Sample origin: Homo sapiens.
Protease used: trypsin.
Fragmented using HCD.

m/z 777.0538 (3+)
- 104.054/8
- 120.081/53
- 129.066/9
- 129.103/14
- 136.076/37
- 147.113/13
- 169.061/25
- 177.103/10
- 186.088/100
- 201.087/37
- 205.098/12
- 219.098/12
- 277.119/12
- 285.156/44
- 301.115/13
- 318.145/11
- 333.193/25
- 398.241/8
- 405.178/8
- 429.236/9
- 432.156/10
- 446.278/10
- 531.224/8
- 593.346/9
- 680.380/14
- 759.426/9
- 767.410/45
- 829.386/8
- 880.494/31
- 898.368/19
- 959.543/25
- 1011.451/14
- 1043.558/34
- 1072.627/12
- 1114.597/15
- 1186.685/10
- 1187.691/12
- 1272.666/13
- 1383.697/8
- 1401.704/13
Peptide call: GQVIDANMVEGTAYLSSFLWK - 0.99
Elemental formula: C106H161N25O32S | Theoretical neutral mass: 2328.1460 Da | Share of listed intensity explained: 71% | Bonds covered: 15 of 20 | Organism: Homo sapiens | Neutral mass: 2328.140 Da | Order not fixed by the main ion series: G1-Q2, D5-M8, G11-T12
Identified fragments: 186.088: b2, 120.081: imm(F), 767.410: y6, 285.156: b3, 136.076: imm(Y), 1043.558: y8, 880.494: y7, 333.193: y2, 169.061: b2-NH3, 1114.597: y9, 129.103: y1-H2O, 680.380: y5, 1272.666: y11, 301.115: internal-DAN, 147.113: y1, 1401.704: y12, 446.278: y3, 432.156: internal-DANM, 593.346: y4, 829.386: b8, 1383.697: y12-H2O, 398.241: b4, 104.054: imm(M)